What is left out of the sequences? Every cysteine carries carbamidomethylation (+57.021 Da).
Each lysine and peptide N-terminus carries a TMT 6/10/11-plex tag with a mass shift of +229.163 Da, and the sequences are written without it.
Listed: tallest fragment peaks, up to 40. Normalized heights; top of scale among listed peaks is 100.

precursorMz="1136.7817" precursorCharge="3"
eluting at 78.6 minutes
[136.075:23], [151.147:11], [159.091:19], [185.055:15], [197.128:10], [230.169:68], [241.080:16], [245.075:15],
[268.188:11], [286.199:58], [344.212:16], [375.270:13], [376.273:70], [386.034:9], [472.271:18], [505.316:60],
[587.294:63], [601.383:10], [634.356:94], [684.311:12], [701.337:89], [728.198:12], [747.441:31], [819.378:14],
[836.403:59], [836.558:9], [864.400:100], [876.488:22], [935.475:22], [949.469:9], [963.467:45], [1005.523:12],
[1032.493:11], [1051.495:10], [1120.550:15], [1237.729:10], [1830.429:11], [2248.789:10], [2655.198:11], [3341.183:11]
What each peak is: 376.273: y_1+ +K; 505.316: y_2+ +E; 634.356: y_3+ +E; 747.441: y_4+ +I; 876.488: y_5+ +E; 1005.523: y_6+ +E; 1120.550: y_7+ +D; 344.212: b_1+ +N; 472.271: b_2+ +Q; 587.294: b_3+ +D; 701.337: b_4+ +N; 864.400: b_5+ +Y; 963.467: b_6+ +V; 684.311: b_4-NH3+; 1032.493: b_7-H3PO4+; 836.403: a_5+; 935.475: a_6+; 245.075: ED internal; 136.075: imm Y; 159.091: imm W; 230.169: cleaved tag
Hits:
1) NQDNYVS[+79.9663]WS[+79.9663]DSEDDDEDEEIEEK: 0.40
2) NQDNYVS[+79.9663]WSDS[+79.9663]EDDDEDEEIEEK: 0.35
3) NQDNYVSWS[+79.9663]DS[+79.9663]EDDDEDEEIEEK: 0.20
From protein: Endoribonuclease Dicer (DICER1, Q9UPY3) | Protein positions: 405-427

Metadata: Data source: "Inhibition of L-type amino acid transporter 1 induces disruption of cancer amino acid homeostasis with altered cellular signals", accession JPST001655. Taxonomy: Homo sapiens. The enzyme used for digestion was trypsin. Note that the instrument was Q Exactive.